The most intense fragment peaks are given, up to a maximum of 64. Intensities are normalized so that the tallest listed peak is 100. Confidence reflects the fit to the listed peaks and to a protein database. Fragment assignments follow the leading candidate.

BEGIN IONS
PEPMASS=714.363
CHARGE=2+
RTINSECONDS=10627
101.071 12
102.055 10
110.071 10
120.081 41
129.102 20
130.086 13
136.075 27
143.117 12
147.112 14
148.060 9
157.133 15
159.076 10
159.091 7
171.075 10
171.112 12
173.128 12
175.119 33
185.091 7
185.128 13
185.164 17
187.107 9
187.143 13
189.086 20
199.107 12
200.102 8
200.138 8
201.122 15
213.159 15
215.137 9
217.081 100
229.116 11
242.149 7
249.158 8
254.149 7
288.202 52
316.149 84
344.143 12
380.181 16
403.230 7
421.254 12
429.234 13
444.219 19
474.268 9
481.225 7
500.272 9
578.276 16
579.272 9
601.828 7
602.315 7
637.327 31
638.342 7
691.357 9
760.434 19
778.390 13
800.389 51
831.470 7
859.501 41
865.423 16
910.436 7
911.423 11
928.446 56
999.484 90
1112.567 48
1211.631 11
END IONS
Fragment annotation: 175.119 is y_1 +R, 288.202 is y_2 +L, 403.230 is y_3 +D, 474.268 is y_4 +A, 637.327 is y_5 +Y, 800.389 is y_6 +Y, 928.446 is y_7 +Q, 999.484 is y_8 +A, 1112.567 is y_9 +L, 1211.631 is y_10 +V, 217.081 is b_2 +SE, 316.149 is b_3 +V, 429.234 is b_4 +L, 500.272 is b_5 +A, 910.436 is y_7-H2O, 911.423 is y_7-NH3, 189.086 is a_2, 157.133 is internal LA-CO, 185.128 is internal LA, 185.164 is internal VL-CO, 200.102 is internal AQ, 201.122 is internal EV-CO, 213.159 is internal VL, 229.116 is internal EV, 101.071 is imm Q, 102.055 is imm E, 136.075 is imm Y
Leading candidate: SEVLAQYYADLR
How sure: 0.99
Modified residues: none; Elemental formula: C64H98N16O21; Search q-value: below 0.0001; Residues the ladder does not order: S1-E2

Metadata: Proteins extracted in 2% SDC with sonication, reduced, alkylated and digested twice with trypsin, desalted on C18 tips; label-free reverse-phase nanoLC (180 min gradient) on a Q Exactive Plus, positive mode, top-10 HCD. Sample details: organism: Synechococcus; treatment: cyanophage infection. The enzyme used for digestion was trypsin. Peptide fragmentation: HCD.